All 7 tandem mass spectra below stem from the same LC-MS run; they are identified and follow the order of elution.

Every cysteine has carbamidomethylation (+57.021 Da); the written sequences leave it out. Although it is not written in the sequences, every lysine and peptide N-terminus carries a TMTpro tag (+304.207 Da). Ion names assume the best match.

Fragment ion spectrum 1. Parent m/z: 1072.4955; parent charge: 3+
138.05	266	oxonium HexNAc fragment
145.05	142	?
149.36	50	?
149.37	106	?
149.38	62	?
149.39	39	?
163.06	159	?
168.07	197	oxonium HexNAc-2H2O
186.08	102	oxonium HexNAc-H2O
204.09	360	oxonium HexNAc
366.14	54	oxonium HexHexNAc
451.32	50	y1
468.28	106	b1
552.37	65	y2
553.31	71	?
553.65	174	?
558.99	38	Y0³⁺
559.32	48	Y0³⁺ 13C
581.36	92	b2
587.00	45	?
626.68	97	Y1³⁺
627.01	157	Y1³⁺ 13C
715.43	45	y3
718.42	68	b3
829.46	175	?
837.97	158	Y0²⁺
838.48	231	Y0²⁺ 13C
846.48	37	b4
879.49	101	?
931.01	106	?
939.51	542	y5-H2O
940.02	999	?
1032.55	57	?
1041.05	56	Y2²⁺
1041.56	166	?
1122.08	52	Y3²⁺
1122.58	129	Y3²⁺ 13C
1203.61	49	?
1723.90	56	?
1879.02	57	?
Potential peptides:
1) YIHQN(HexNAc2Hex7)YTK, probability 90%

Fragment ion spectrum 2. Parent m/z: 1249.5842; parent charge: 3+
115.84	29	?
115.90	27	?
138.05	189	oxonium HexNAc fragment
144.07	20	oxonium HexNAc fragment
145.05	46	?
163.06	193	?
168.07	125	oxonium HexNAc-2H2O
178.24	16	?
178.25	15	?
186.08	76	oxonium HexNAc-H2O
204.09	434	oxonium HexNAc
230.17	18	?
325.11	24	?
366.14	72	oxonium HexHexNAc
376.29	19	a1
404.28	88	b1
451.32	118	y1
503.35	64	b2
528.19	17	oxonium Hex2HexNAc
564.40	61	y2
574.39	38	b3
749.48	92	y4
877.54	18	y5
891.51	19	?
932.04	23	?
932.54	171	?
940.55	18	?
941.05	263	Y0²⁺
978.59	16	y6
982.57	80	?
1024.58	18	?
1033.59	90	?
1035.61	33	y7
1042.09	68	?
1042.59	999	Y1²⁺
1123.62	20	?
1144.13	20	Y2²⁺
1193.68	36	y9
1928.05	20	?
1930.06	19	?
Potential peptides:
1) VVAN(HexNAc2Hex9)GTGTQGQLK selected as M+1, probability 90%

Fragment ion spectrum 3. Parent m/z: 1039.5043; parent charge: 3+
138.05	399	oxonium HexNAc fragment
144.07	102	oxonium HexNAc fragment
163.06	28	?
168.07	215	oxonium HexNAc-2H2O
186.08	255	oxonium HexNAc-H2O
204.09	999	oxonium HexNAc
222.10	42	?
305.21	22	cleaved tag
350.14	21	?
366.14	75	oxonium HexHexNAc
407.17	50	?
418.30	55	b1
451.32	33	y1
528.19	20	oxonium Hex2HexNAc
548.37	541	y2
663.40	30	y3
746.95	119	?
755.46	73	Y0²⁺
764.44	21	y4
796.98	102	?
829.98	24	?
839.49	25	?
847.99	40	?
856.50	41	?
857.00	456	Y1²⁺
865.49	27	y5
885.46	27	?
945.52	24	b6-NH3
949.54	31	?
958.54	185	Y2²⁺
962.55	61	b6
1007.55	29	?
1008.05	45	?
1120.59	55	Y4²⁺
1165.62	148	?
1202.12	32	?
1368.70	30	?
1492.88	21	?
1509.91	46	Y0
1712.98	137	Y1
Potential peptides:
1) LN(HexNAc4Hex4Fuc1)LTTDPK, probability 90%

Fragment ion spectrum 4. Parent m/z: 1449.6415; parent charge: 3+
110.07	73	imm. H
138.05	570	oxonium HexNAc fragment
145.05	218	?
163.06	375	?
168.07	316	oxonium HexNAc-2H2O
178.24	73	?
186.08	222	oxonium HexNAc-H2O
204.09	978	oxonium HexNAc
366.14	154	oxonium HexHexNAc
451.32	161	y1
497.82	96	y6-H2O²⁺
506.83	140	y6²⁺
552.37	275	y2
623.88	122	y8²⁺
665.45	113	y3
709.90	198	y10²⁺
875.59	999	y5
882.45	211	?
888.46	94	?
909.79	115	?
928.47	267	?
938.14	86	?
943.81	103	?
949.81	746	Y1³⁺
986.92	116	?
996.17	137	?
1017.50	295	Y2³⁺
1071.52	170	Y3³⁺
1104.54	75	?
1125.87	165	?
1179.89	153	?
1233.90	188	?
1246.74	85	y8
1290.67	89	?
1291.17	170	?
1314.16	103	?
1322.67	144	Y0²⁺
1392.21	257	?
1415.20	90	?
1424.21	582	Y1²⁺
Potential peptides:
1) CNM(ox)IN(HexNAc2Hex8)GTDGDSFHPLITK, probability 90%

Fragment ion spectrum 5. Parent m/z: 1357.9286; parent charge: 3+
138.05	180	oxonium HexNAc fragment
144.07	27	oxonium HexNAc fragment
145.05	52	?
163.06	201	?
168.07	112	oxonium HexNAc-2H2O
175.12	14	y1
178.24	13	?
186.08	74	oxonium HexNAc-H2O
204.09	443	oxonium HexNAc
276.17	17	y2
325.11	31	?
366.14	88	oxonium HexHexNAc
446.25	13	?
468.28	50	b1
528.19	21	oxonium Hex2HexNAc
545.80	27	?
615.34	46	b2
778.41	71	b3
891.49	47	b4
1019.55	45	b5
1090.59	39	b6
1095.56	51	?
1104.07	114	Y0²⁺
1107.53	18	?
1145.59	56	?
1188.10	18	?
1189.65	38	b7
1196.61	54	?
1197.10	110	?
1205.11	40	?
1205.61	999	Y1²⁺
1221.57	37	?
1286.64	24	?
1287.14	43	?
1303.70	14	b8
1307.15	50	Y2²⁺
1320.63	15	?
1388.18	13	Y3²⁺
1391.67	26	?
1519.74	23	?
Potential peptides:
1) YFYLQAVNSEGQN(HexNAc2Hex9)LTR, probability 90%

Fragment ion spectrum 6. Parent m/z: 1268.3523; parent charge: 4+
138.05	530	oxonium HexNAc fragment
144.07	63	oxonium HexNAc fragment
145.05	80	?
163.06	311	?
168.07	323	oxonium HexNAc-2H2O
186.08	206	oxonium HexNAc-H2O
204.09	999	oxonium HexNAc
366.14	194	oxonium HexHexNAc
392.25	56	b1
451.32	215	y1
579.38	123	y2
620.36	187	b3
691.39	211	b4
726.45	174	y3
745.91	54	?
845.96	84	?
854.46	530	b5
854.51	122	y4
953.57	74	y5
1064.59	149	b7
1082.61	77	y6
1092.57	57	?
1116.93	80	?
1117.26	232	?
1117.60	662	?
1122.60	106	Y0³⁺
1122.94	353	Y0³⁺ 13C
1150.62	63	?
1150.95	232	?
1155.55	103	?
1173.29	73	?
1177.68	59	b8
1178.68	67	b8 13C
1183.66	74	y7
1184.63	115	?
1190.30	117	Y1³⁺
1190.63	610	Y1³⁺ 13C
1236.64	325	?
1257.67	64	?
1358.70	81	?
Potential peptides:
1) SLDAYPILNQAQALEN(HexNAc2Hex8)HTEVQFQK selected as M+2, probability 90%

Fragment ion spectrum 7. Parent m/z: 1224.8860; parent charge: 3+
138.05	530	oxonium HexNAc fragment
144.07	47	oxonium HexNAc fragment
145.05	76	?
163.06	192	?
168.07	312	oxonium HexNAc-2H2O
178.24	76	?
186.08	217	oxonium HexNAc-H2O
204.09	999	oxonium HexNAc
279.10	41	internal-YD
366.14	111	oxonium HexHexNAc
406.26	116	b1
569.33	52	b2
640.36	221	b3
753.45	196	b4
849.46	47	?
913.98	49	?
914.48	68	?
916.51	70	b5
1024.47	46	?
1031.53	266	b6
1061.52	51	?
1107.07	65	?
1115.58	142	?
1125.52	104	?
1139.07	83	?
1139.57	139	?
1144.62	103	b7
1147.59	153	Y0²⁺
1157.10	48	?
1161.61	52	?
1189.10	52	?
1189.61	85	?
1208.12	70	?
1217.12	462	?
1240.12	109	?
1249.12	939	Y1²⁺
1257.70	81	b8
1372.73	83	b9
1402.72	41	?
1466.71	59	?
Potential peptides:
1) TYAIYDLLDTAM(ox)IN(HexNAc2Hex6)NSR, probability 90%

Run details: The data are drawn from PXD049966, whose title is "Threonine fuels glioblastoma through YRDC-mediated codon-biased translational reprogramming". Organism of origin: Homo sapiens. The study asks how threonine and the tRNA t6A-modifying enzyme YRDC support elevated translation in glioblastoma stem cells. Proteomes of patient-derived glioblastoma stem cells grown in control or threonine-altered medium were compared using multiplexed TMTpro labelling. Sample details: strain: GSC456; material: glioblastoma stem cells; health: glioblastoma; fraction: 04. Protein cleavage by trypsin. The spectra come from Orbitrap Fusion Lumos, and fragmentation was by HCD.